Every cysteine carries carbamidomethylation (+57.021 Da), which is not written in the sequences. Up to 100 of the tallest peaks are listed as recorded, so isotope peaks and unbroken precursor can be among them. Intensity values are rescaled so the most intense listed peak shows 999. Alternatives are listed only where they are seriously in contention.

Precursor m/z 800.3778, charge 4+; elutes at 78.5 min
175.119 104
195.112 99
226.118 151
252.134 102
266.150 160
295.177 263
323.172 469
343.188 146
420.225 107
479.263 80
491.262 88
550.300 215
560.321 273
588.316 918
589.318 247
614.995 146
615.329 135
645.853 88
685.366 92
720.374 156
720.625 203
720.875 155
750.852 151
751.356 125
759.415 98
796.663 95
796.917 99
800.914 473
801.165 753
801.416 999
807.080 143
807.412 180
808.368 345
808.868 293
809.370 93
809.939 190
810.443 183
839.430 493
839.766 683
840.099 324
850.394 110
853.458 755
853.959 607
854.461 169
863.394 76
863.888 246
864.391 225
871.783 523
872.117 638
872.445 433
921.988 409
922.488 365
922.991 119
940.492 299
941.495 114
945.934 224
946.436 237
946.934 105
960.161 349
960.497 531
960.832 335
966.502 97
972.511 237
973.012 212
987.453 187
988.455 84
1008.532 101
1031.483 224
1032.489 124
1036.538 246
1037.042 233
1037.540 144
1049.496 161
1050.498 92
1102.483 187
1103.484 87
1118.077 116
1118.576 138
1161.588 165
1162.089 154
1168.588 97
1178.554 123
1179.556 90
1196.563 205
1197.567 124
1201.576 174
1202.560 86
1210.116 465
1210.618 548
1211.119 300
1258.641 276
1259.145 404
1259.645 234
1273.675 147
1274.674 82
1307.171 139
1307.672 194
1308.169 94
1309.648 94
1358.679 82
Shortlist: {"DLLHAPEEGSFIFQNGEIVDHSEESKDR": "very high, 99%"}
Error: -2.5 ppm | Backbone bonds with an ion: 10 of 27 | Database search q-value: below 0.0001 | Source protein: RAS guanyl-releasing protein 1 (Rasgrp1, Q9Z1S3) | Order not fixed by the main ion series: D1-H4, P6-S10, F13-N15, G16-V19, S22-D27
Peak identities: y1 175.119, b4 479.263, b5 550.300, y13^2+ 750.852, y13^2+ iso1 751.356, y7 850.394, y15-NH3^2+ 863.394, y8 987.453, y8 iso1 988.455, b10-H2O 1031.483, b10-H2O iso1 1032.489, b10 1049.496, b10 iso1 1050.498, y9 1102.483, y9 iso1 1103.484, b11-H2O 1178.554, b11-H2O iso1 1179.556, b11 1196.563, b11 iso1 1197.567, b12 1309.648

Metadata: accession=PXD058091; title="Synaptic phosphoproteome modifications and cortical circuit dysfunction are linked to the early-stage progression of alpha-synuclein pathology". The sample was prepared from Mus musculus. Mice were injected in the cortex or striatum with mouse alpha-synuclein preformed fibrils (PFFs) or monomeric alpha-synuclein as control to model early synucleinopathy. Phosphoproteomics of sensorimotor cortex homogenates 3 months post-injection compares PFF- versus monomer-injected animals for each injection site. The sample: strain: C57; material: sensorimotor cortex homogenate; treatment: alpha-synuclein preformed fibrils; time: 3 months post-injection; extract: phosphopeptide enrichment (PolyMAC). Peptides were generated by digestion with trypsin. The peptide ions were fragmented by HCD; the mass spectrometer was Orbitrap Fusion Lumos.